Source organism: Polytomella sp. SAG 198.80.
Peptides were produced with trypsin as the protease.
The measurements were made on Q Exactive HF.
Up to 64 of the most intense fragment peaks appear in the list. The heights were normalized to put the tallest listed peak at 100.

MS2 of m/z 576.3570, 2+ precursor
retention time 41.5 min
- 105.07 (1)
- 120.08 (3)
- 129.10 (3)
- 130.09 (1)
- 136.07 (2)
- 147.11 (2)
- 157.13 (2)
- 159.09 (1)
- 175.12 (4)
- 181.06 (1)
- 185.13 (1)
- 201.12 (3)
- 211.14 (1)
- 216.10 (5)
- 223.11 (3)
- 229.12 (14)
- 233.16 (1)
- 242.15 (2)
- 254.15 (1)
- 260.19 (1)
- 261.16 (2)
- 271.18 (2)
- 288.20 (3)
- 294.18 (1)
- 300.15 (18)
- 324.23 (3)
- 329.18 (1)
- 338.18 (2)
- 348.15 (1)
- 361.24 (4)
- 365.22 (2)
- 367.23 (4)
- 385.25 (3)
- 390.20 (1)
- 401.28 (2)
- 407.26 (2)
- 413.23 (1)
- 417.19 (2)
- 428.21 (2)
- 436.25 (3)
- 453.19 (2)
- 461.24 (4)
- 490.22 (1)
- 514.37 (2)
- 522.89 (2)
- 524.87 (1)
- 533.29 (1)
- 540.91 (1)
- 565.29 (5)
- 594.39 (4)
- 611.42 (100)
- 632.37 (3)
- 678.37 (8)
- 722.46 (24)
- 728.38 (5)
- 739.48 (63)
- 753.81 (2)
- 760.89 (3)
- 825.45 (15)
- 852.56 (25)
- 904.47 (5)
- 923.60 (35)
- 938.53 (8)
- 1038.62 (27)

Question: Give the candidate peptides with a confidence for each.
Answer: LDAIQPLLLR [99%]

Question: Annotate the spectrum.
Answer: 157.13 AI-CO internal | 175.12 y1 | 185.13 AI internal | 201.12 a2 | 211.14 PL internal | 229.12 b2 | 242.15 IQ internal | 271.18 y2-NH3 | 288.20 y2 | 300.15 b3 | 324.23 PLL internal | 401.28 y3 | 413.23 b4 | 514.37 y4 | 594.39 y5-NH3 | 611.42 y5 | 722.46 y6-NH3 | 739.48 y6 | 852.56 y7 | 923.60 y8 | 1038.62 y9
Apparently also in the isolation window: SQLFIEAFAK (2+, m/z 577.31): 147.11 y1 | 216.10 b2 | 329.18 b3 | 365.22 y3 | 436.25 y4 | 565.29 y5 | 825.45 y7 | 938.53 y8